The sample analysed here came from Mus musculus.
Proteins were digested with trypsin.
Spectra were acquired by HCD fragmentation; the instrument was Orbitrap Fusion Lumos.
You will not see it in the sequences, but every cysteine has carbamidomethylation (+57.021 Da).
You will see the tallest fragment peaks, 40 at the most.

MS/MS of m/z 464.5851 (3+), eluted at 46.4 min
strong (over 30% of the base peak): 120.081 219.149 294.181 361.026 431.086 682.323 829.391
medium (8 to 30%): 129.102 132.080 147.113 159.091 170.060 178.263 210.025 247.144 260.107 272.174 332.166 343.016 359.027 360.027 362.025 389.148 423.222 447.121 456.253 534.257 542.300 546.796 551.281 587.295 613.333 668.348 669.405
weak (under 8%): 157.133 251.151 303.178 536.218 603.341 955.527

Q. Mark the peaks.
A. y1 +K 147.113, y2 +F 294.181, y4 +FT 542.300, y5 +A 613.333, y8 +KDV 955.527, y9++ +H 546.796, y10++ +L 603.341, y1-H2O 129.102, b5-NH3++ 332.166, a2 272.174, Imm-F 120.081, Imm-W 159.091

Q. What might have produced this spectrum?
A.
- WLHKDVAFTFK (prob. 99%)
Likely also present: VFMQEFK/2 at m/z 464.73, with b2 247.144, y3 423.222, y4 551.281, y5 682.323, y6 829.391